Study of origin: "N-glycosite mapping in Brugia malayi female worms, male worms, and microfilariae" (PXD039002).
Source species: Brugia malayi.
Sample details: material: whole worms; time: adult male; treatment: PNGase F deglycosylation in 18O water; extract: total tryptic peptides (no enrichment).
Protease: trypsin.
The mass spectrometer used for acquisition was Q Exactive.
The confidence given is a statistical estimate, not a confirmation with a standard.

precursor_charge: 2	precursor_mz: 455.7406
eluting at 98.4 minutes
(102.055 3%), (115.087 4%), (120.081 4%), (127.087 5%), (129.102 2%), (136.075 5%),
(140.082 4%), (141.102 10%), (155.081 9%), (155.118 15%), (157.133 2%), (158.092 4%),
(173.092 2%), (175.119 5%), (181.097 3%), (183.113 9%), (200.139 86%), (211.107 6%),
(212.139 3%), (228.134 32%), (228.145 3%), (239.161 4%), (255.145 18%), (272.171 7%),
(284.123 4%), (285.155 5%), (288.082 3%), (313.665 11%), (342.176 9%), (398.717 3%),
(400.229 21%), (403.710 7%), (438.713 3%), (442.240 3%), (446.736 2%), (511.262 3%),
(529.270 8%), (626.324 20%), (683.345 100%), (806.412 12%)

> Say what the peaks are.
102.055 E immonium; 127.087 internal-GP-CO; 155.081 internal-GP; 158.092 y1-NH3; 175.119 y1; 200.139 a2; 211.107 b2-NH3; 228.134 b2; 255.145 y2-NH3; 272.171 y2; 284.123 internal-GPE; 285.155 b3; 313.665 y6++; 342.176 y7++; 398.717 y8++; 400.229 y4; 446.736 precursor-H2O++; 511.262 y5-H2O; 529.270 y5; 626.324 y6; 683.345 y7

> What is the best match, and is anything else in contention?
NIGPEGAPR [almost certain]

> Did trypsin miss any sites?
Count: 0.

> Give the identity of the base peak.
The annotation at m/z 683.345 is y7, which stands for the last 7 residues (GPEGAPR), charge 1+.

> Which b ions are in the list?
b2 and b3.

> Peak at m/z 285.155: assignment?
The identity of the m/z 285.155 peak is b3: the first 3 residues (NIG), charge 1+.